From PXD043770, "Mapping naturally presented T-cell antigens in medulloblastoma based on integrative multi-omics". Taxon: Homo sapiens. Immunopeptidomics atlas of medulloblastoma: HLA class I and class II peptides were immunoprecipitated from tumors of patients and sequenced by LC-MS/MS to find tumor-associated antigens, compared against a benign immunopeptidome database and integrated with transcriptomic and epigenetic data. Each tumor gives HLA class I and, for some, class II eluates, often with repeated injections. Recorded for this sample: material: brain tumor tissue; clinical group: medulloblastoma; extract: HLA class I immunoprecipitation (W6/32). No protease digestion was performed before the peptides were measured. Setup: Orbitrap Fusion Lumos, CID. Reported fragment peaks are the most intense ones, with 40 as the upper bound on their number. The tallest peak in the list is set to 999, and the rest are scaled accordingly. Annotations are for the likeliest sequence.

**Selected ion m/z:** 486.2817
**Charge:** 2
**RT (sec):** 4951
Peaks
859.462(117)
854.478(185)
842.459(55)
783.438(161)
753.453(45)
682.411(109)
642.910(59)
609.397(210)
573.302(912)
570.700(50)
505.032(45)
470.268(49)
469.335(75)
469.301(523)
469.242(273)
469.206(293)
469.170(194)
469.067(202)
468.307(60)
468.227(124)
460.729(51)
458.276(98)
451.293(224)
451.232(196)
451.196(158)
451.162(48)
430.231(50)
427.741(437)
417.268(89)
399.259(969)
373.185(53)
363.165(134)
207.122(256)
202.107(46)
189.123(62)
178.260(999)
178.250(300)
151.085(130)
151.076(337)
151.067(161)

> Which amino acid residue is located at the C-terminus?
V, that is, valine.

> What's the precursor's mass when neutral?
Multiplying (m/z − 1.00728) by 2 gives a neutral mass of 970.549 Da.

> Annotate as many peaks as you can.
- y2+ +AV, 189.123
- y4+ +PL, 399.259
- y6+ +PL, 609.397
- b3+ +SQF, 363.165
- b5+ +PL, 573.302
- b7+ +PL, 783.438
- b8+ +A, 854.478
- QFP internal, 373.185

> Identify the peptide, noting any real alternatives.
1. SQFPLPLAV	99%

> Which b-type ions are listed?
b3, b5, b7 and b8.